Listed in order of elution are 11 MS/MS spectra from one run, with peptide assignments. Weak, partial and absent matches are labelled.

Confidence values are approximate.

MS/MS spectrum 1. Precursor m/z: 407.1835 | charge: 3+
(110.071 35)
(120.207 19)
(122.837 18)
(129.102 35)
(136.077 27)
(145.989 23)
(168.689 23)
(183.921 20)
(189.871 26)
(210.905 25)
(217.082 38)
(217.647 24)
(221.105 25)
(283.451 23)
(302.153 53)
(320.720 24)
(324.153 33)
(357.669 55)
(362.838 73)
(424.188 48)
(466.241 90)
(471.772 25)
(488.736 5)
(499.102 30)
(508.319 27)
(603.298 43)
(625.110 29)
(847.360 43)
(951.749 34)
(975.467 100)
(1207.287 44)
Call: DEKDEHGRAY (highly likely, 90%)
Modified residues: none
Matched intensity: 48%
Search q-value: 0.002
Organism: Homo sapiens
Observed mass: 1218.529 Da
Peak annotations: [(110.071, "immonium H"), (136.077, "immonium Y"), (217.082, "a(2)"), (302.153, "y(5)^2"), (357.669, "y(6)-H2O^2"), (424.188, "y(7)^2"), (466.241, "y(4)"), (603.298, "y(5)"), (847.360, "y(7)"), (975.467, "y(8)")]

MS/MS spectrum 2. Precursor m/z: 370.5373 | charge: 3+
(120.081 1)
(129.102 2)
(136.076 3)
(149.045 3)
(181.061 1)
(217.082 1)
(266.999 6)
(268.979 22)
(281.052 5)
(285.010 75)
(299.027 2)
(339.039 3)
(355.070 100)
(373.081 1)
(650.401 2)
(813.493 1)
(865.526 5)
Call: DESKIRKAY (highly likely, 90%)
Modified residues: none
Matched intensity: 5%
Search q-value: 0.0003
Organism: Homo sapiens
Observed mass: 1108.590 Da
Peak annotations: [(136.076, "immonium Y"), (217.082, "a(2)"), (650.401, "y(5)"), (865.526, "y(7)")]

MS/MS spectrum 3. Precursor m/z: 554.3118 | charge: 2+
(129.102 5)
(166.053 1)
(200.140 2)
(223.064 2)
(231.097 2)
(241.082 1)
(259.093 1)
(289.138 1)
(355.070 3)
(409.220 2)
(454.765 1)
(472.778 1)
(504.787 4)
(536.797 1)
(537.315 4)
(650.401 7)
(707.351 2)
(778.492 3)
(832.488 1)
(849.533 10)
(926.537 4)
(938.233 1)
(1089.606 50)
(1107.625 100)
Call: EEAKLKARY (almost certain, 99%)
Modified residues: none
Matched intensity: 65%
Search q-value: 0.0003
Organism: Homo sapiens
Observed mass: 1106.609 Da
Peak annotations: [(231.097, "a(2)"), (241.082, "b(2)-H2O"), (259.093, "b(2)"), (409.220, "y(3)"), (454.765, "b(8)-H2O^2"), (537.315, "y(4)"), (650.401, "y(5)"), (778.492, "y(6)"), (849.533, "y(7)"), (926.537, "b(8)"), (1107.625, "p")]

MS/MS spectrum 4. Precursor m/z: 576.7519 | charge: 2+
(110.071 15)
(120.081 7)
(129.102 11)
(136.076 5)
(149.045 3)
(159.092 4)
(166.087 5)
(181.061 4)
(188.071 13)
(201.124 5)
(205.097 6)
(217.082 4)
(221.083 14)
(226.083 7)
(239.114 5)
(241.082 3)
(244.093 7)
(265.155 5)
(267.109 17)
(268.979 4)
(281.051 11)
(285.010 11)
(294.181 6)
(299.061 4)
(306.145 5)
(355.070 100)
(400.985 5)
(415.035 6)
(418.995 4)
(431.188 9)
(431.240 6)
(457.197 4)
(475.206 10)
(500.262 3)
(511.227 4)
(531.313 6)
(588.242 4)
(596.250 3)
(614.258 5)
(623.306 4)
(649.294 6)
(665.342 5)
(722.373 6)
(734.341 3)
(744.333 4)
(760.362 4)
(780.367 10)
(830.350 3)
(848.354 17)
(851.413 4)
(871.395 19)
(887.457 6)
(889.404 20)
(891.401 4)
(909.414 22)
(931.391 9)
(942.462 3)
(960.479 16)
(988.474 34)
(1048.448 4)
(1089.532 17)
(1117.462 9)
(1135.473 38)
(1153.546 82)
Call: NEEDSFHKF (highly likely, 90%)
Modified residues: none
Matched intensity: 13%
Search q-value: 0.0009
Organism: Homo sapiens
Observed mass: 1151.489 Da
Peak annotations: [(110.071, "immonium H"), (120.081, "immonium F"), (166.087, "y(1)"), (226.083, "b(2)-H2O"), (244.093, "b(2)"), (294.181, "y(2)"), (431.240, "y(3)"), (665.342, "y(5)"), (780.367, "y(6)"), (891.401, "y(7)-H2O"), (909.414, "y(7)")]
Probably mixed in: HEYTTKEVF (2+), giving y(2) 265.155, b(2) 267.109, b(6) 760.362, y(7) 887.457, b(7) 889.404, b(8) 988.474

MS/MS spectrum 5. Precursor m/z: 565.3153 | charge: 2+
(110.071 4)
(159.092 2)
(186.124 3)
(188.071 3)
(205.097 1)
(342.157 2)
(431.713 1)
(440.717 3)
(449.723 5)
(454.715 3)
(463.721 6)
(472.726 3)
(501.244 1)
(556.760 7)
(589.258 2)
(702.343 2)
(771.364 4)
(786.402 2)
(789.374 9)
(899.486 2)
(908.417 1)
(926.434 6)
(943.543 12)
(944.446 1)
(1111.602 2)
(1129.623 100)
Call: NVIGARRASW (about even, 60%)
Observed mass: 1128.616 Da
Peak annotations: [(159.092, "immonium W"), (186.124, "a(2)"), (205.097, "y(1)"), (786.402, "y(7)-NH3"), (899.486, "y(8)-NH3"), (1129.623, "p")]
Probably mixed in: ETSRDLSHW (2+), giving y(2) 342.157, b(5) 589.258, b(6) 702.343, b(7) 789.374, b(8) 926.434

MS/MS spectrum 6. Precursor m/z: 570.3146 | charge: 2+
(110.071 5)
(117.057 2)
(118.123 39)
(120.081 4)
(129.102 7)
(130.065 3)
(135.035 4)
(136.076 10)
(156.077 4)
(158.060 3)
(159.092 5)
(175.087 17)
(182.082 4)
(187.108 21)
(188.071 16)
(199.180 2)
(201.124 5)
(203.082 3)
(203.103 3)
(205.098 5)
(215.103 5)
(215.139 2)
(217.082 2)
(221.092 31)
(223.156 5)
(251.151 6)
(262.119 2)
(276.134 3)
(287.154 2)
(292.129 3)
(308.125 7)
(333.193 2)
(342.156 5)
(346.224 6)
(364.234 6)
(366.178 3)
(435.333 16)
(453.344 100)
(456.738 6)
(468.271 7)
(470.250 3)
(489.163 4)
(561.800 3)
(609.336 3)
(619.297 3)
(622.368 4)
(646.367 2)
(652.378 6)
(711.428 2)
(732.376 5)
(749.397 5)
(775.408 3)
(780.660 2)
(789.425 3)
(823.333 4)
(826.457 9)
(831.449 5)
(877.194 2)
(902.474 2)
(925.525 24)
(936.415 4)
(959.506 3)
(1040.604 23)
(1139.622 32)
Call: DVVDLKHKW (almost certain, 99%)
Modified residues: none
Matched intensity: 23%
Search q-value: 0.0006
Organism: Homo sapiens
Observed mass: 1138.615 Da
Peak annotations: [(110.071, "immonium H"), (159.092, "immonium W"), (187.108, "a(2)"), (205.098, "y(1)"), (215.103, "b(2)"), (333.193, "y(2)"), (468.271, "b(8)^2"), (470.250, "y(3)"), (561.800, "p-NH3^2"), (711.428, "y(5)"), (789.425, "b(7)-H2O"), (826.457, "y(6)"), (925.525, "y(7)"), (1139.622, "p")]

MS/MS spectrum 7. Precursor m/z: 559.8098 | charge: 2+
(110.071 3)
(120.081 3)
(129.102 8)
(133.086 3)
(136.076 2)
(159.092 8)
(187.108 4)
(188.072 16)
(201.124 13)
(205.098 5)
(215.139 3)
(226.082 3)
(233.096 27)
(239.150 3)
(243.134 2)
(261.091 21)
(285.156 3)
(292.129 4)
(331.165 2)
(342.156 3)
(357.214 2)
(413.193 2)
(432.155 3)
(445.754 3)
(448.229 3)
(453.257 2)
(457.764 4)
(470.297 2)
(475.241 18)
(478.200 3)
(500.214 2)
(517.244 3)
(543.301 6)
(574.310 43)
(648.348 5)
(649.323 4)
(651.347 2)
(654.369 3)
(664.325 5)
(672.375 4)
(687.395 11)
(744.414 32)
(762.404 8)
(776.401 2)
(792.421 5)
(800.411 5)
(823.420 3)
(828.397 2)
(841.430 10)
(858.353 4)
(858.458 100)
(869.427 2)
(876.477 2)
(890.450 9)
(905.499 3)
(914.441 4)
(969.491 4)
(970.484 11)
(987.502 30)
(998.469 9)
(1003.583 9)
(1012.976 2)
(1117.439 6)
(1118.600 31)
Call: DLKIHVAHW (highly likely, 90%)
Modified residues: none
Matched intensity: 12%
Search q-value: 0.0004
Organism: Homo sapiens
Observed mass: 1117.605 Da
Peak annotations: [(110.071, "immonium H"), (159.092, "immonium W"), (201.124, "a(2)"), (205.098, "y(1)"), (342.156, "y(2)"), (357.214, "b(3)"), (413.193, "y(3)"), (445.754, "y(7)^2"), (457.764, "b(8)^2"), (470.297, "b(4)"), (649.323, "y(5)"), (762.404, "y(6)"), (1003.583, "y(8)")]
Probably mixed in: MENGIVRNW (2+), giving b(2) 261.091, b(4) 432.155, y(3) 475.241, y(4) 574.310, y(5) 687.395, y(6) 744.414, b(7) 800.411, y(7) 858.458, y(8) 987.502

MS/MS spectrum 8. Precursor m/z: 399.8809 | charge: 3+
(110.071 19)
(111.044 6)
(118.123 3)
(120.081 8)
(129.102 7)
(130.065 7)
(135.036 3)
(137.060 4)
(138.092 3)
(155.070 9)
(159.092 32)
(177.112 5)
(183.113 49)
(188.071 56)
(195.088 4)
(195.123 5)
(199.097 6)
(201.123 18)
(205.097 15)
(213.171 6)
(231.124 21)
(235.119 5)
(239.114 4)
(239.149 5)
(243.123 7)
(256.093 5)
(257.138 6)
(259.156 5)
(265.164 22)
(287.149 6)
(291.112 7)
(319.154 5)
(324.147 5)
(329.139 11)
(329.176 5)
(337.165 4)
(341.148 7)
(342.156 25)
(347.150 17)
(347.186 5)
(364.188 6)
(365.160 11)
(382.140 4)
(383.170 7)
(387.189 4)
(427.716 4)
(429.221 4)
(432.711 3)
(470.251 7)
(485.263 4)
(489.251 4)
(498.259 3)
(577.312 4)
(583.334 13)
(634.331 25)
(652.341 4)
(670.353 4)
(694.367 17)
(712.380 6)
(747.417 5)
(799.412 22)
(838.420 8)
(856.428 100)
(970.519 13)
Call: EVIGSELKHW (almost certain, 99%)
Modified residues: none
Matched intensity: 41%
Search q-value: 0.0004
Organism: Homo sapiens
Observed mass: 1196.621 Da
Peak annotations: [(110.071, "immonium H"), (159.092, "immonium W"), (201.123, "a(2)"), (205.097, "y(1)"), (324.147, "y(2)-H2O"), (342.156, "y(2)"), (387.189, "internal IGSE"), (470.251, "y(3)"), (485.263, "y(8)^2"), (583.334, "y(4)"), (694.367, "y(5)-H2O"), (712.380, "y(5)"), (799.412, "y(6)"), (838.420, "y(7)-H2O"), (856.428, "y(7)")]

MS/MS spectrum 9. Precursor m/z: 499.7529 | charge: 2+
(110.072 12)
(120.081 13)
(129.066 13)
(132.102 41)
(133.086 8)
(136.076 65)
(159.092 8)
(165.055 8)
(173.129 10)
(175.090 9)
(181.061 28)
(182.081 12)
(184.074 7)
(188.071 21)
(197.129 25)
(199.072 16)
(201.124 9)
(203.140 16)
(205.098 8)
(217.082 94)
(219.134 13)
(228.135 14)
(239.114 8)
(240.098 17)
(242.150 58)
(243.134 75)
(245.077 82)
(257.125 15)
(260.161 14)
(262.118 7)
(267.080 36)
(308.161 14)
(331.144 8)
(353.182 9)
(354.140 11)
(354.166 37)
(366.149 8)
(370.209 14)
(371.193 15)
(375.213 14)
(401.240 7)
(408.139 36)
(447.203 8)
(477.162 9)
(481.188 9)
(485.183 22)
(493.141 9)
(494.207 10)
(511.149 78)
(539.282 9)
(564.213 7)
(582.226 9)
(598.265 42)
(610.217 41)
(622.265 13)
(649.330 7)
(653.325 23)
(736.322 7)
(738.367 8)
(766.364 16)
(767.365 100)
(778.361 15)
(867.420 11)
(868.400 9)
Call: SEHMLPTAL (almost certain, 99%)
Modified residues: none
Matched intensity: 20%
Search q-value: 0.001
Organism: Homo sapiens
Observed mass: 997.491 Da
Peak annotations: [(110.072, "immonium H"), (132.102, "y(1)"), (199.072, "b(2)-H2O"), (203.140, "y(2)"), (217.082, "b(2)"), (354.140, "b(3)"), (401.240, "y(4)"), (485.183, "b(4)"), (598.265, "b(5)"), (778.361, "b(7)-H2O")]

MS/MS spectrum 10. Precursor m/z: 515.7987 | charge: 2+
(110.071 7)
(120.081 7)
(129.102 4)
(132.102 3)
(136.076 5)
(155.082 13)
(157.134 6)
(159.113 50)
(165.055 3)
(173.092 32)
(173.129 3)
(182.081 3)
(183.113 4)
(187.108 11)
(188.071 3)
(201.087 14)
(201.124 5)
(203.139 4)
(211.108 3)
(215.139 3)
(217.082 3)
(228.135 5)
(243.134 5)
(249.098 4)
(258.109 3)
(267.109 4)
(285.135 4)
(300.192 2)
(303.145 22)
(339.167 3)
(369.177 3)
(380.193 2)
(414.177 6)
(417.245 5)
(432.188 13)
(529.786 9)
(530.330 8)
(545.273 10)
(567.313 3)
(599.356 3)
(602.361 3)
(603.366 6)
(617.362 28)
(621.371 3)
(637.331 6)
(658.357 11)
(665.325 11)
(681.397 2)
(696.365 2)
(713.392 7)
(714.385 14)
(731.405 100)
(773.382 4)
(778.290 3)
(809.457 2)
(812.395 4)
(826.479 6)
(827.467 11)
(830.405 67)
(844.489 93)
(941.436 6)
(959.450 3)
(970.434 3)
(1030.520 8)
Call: SVINSIREI (almost certain, 99%)
Modified residues: none
Matched intensity: 51%
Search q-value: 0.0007
Organism: Homo sapiens
Observed mass: 1029.583 Da
Peak annotations: [(132.102, "y(1)"), (159.113, "a(2)"), (173.129, "internal SI-CO"), (183.113, "internal SI-H2O"), (187.108, "b(2)"), (201.124, "internal SI"), (228.135, "internal IN"), (243.134, "y(2)-H2O"), (300.192, "b(3)"), (417.245, "y(3)"), (530.330, "y(4)"), (599.356, "y(5)-H2O"), (617.362, "y(5)"), (713.392, "y(6)-H2O"), (714.385, "y(6)-NH3"), (731.405, "y(6)"), (826.479, "y(7)-H2O"), (827.467, "y(7)-NH3"), (844.489, "y(7)")]
Probably mixed in: AEGDLIEHF (2+), giving b(2) 201.087, b(3) 258.109, y(2) 303.145, y(3) 432.188, y(4) 545.273, y(5) 658.357, y(6) 773.382, y(7) 830.405, y(8) 959.450

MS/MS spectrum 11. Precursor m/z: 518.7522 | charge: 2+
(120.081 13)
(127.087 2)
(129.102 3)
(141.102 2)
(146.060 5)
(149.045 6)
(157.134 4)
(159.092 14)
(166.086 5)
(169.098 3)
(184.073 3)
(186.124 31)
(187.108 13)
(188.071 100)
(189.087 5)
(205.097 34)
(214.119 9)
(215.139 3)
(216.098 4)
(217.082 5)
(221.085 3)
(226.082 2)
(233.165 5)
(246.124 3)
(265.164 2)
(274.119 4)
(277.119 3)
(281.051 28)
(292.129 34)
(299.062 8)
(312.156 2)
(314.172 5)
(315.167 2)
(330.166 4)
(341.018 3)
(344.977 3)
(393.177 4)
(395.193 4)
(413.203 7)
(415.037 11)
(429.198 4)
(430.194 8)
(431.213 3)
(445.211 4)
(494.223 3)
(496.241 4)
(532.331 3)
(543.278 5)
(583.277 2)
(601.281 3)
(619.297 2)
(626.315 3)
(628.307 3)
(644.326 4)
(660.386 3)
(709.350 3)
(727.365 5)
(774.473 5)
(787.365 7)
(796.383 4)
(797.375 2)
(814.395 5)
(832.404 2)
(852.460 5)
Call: NVTDLTTSW (almost certain, 99%)
Modified residues: none
Matched intensity: 36%
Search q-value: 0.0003
Organism: Homo sapiens
Observed mass: 1035.490 Da
Peak annotations: [(159.092, "immonium W"), (186.124, "a(2)"), (205.097, "y(1)"), (214.119, "b(2)"), (274.119, "y(2)-H2O"), (292.129, "y(2)"), (312.156, "internal TDL-H2O"), (315.167, "b(3)"), (330.166, "internal TDL"), (393.177, "y(3)"), (430.194, "b(4)"), (431.213, "internal TDLT"), (494.223, "y(4)"), (543.278, "b(5)"), (626.315, "b(6)-H2O"), (644.326, "b(6)"), (727.365, "b(7)-H2O"), (814.395, "b(8)-H2O"), (832.404, "b(8)")]

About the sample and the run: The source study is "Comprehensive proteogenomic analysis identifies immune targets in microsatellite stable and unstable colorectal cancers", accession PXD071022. Source species: Homo sapiens. Sample details: material: primary tumor tissue (large intestine); clinical group: colorectal adenocarcinoma; extract: HLA class I peptides (W6/32 immunoprecipitation). No protease was added before measurement. MS used: Orbitrap Ascend.